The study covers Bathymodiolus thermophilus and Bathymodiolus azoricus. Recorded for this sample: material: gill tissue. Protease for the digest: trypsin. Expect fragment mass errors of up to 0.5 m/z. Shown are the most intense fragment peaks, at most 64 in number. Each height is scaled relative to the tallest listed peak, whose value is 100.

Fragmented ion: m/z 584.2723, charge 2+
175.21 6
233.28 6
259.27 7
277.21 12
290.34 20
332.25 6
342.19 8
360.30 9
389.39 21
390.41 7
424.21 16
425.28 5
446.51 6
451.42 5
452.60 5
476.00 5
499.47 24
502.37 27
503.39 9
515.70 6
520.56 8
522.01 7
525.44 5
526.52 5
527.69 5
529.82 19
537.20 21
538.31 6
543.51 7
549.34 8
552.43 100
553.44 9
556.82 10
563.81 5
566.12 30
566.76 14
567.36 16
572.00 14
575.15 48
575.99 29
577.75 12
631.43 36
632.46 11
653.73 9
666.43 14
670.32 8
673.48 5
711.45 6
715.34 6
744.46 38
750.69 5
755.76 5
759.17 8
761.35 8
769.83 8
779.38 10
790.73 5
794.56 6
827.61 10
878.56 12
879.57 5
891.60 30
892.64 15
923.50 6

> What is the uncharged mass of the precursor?
1166.530 Da, from (m/z − 1.00728) × 2.

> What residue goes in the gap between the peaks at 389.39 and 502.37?
The peaks are 112.98 apart, matching leucine or isoleucine (L/I) with residue mass 113.08.

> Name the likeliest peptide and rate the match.
M(ox)EM(ox)IELVDR 99%

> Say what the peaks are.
{"175.21": "y1", "290.34": "y2", "389.39": "y3", "502.37": "y4", "631.43": "y5", "744.46": "y6", "891.60": "y7", "446.51": "y7(2+)", "277.21": "b2", "424.21": "b3", "537.20": "b4", "666.43": "b5", "779.38": "b6", "878.56": "b7", "259.27": "b2-H2O", "761.35": "b6-H2O", "575.15": "precursor-H2O(2+)", "390.41": "y3 iso1", "425.28": "b3 iso1", "503.39": "y4 iso1", "538.31": "b4 iso1", "632.46": "y5 iso1", "879.57": "b7 iso1", "892.64": "y7 iso1"}